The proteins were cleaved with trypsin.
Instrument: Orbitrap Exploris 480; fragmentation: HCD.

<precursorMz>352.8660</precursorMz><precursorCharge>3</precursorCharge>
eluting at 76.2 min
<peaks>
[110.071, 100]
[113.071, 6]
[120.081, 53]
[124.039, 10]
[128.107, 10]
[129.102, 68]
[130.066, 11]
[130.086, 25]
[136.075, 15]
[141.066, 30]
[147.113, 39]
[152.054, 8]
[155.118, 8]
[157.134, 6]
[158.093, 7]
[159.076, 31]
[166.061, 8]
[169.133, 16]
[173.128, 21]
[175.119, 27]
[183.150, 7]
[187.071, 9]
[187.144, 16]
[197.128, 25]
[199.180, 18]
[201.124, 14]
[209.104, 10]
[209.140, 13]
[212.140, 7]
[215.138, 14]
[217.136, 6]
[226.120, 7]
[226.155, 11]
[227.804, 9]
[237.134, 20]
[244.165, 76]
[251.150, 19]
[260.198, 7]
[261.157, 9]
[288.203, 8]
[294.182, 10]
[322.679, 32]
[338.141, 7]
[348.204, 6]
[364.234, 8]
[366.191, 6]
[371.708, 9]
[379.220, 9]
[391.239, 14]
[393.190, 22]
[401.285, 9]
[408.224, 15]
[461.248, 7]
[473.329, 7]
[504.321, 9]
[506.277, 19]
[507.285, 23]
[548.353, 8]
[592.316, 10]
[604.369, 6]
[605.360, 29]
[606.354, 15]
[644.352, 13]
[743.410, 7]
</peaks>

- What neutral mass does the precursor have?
  Take the m/z, subtract 1.00728, multiply what remains by 3, and you get 1055.576 Da.

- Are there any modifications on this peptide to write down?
  Negative.

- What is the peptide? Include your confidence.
  GELIHVFNK (99%)

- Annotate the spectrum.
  [(110.071, "imm. H"), (120.081, "imm. F"), (129.102, "y(1)-H2O"), (130.086, "y(1)-NH3"), (147.113, "y(1)"), (159.076, "a(2)"), (187.071, "b(2)"), (261.157, "y(2)"), (322.679, "y(5)++"), (364.234, "internal LIH"), (379.220, "y(6)++"), (408.224, "y(3)"), (644.352, "y(5)")]

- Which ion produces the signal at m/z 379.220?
  Ion: y(6)++. m/z: 379.220. Corresponds to the last 6 residues (IHVFNK), charge 2+.

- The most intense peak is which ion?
  The annotation at m/z 110.071 is imm. H, which stands for the immonium ion of histidine.

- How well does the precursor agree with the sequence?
  Referenced to the computed m/z of 352.8661, the error is -0.2 ppm.